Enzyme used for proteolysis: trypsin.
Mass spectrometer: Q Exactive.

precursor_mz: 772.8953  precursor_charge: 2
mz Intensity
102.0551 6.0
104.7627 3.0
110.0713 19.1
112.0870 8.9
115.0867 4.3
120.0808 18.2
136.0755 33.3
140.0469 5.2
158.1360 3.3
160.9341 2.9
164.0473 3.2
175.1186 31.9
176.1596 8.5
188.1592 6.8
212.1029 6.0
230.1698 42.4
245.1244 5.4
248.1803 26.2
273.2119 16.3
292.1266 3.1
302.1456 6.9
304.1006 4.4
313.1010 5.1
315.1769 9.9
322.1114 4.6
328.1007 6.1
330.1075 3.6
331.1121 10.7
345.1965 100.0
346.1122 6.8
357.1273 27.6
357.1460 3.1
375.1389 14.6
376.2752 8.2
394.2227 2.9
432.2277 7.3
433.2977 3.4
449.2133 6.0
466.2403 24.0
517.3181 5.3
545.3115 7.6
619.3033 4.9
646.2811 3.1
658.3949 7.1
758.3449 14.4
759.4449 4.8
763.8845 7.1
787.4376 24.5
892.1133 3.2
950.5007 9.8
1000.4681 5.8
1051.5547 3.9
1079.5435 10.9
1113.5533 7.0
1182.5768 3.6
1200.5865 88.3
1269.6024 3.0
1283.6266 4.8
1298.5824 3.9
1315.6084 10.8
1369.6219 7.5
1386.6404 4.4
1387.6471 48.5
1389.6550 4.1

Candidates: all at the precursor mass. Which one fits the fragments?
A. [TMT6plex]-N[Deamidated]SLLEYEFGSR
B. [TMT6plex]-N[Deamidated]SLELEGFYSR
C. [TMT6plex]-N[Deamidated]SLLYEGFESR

Final answer: A, [TMT6plex]-N[Deamidated]SLLEYEFGSR.

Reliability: confident, 99%
Annotation: y(1) = 175.1186, y(4) = 466.2403, y(6) = 758.3449, y(8) = 1000.4681, y(9) = 1113.5533, y(10) = 1200.5865, b(1) = 345.1965, b(2) = 432.2277, b(3) = 545.3115, b(4) = 658.3949, b(5) = 787.4376, b(6) = 950.5007, b(7) = 1079.5435, b(9) = 1283.6266, y(2)-NH3 = 245.1244, y(3)-NH3 = 302.1456, y(4)-NH3 = 449.2133, y(10)-H2O = 1182.5768, a(3) = 517.3181, a(5) = 759.4449, a(7) = 1051.5547, parent-H2O^2+ = 763.8845, int. FGS = 292.1266, imm E = 102.0551, imm R-NH3 = 112.0870, imm F = 120.0808, imm Y = 136.0755, tag ion = 230.1698